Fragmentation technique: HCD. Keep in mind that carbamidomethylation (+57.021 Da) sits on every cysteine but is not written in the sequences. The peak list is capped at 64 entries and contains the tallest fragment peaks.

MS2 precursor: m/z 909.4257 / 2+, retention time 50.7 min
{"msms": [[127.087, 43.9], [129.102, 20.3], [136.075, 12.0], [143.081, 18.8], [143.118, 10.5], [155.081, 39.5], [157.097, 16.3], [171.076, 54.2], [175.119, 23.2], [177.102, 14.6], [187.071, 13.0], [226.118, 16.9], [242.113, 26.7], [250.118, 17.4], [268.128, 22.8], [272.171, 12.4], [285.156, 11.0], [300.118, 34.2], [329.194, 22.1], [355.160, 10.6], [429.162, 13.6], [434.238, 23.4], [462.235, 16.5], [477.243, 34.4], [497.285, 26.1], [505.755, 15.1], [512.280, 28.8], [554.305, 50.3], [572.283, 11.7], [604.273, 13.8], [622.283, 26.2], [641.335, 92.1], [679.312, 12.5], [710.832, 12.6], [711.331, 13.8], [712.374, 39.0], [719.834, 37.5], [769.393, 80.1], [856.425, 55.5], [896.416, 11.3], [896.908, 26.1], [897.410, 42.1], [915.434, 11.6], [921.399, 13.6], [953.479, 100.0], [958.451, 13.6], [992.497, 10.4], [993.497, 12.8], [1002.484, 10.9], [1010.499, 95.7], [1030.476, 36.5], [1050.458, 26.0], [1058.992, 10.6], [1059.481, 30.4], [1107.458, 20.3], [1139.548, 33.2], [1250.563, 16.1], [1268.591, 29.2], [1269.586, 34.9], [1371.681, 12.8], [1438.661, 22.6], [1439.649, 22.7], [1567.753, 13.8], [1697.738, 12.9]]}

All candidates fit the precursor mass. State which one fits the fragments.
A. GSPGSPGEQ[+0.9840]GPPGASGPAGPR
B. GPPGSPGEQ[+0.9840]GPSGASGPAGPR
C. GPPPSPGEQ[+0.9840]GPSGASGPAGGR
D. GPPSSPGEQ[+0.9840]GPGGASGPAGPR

B = GPPGSPGEQ[+0.9840]GPSGASGPAGPR.

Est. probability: 98%
Peak labels: [(127.087, "a2"), (155.081, "b2"), (175.119, "y1"), (187.071, "int. GE"), (226.118, "int. GPA"), (242.113, "int. PGS"), (272.171, "y2"), (329.194, "y3"), (477.243, "y11 2+"), (497.285, "y5"), (505.755, "y12 2+"), (554.305, "y6"), (641.335, "y7"), (679.312, "b8"), (712.374, "y8"), (769.393, "y9"), (856.425, "y10"), (953.479, "y11"), (992.497, "y12-H2O"), (993.497, "y12-H2O isotope"), (1010.499, "y12"), (1139.548, "y13"), (1250.563, "y14-H2O"), (1268.591, "y14"), (1269.586, "y14 isotope")]